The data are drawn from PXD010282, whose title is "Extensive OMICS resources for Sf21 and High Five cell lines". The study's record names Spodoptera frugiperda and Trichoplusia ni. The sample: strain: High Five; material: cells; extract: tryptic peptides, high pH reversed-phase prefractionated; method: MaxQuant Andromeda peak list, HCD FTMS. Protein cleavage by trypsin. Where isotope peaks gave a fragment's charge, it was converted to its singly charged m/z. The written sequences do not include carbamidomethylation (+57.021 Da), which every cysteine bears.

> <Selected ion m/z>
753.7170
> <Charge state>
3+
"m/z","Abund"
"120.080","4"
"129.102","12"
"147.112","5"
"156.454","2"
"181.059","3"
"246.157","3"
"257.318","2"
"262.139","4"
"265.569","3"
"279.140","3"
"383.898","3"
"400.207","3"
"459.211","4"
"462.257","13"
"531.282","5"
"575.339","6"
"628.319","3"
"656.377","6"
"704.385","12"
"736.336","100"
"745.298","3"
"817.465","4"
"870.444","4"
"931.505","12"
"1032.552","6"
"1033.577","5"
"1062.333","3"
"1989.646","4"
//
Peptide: TKVDSPIENNETNLEISIDK
Estimated confidence: 0.99
Modifications: none; Chemical formula: C95H159N25O38; Calculated monoisotopic mass: 2258.1278 Da; Precursor error: +0.6 ppm; Backbone bonds with an ion: 10 of 19; From protein: tRNA dimethylallyltransferase (LOC113497756, A0A7E5VY96); Location: 173-192; Species: Trichoplusia ni; Measured neutral mass: 2258.129 Da
Annotated peaks:
m/z 462.257: y4
m/z 931.505: y8
m/z 704.385: y6
m/z 129.102: y1-H2O
m/z 1032.552: y9
m/z 575.339: y5
m/z 531.282: b5
m/z 147.112: y1
m/z 817.465: y7
m/z 870.444: b8
m/z 262.139: y2